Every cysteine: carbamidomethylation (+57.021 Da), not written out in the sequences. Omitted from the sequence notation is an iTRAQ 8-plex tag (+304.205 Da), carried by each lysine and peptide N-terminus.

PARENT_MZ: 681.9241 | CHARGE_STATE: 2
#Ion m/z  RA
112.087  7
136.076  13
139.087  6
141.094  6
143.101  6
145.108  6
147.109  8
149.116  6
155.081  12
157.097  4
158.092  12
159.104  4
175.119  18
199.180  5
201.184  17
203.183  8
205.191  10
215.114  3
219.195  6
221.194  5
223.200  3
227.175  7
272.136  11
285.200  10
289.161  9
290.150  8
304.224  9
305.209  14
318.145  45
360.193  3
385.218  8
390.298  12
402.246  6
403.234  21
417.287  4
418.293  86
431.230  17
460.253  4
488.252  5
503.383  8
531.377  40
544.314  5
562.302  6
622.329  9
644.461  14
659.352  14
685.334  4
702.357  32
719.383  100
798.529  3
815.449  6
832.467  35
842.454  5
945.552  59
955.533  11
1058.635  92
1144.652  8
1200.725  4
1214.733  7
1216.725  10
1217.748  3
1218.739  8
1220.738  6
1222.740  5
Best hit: LIIPGYIGGR 99%
Modifications: only the fixed ones | Mass error: -0.1 ppm | Cleavages seen: 8 of 9 | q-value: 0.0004 | Organism: Phaeodactylum tricornutum | Measured neutral mass: 1361.834 Da | Order not fixed by the main ion series: none
Labelled peaks: 112.087 = imm. R-NH3, 136.076 = imm. Y, 155.081 = int. PG, 158.092 = y1-NH3, 175.119 = y1, 199.180 = int. II-CO, 215.114 = y2-NH3, 227.175 = int. II, 272.136 = y3-NH3, 289.161 = y3, 305.209 = tag ion, 318.145 = int. PGY, 360.193 = y7^2, 385.218 = y4-NH3, 390.298 = a1, 402.246 = y4, 418.293 = b1, 431.230 = int. IPGY, 488.252 = int. PGYIG, 503.383 = a2, 531.377 = b2, 622.329 = y6, 644.461 = b3, 702.357 = y7-NH3, 719.383 = y7, 798.529 = b5, 815.449 = y8-NH3, 832.467 = y8, 945.552 = y9

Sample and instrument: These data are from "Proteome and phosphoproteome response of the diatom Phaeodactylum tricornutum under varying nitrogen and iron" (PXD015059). Species: Phaeodactylum tricornutum. Experimental condition: material: cells. Digestion of the proteins employed trypsin. Instrument for these spectra: LTQ Orbitrap Velos.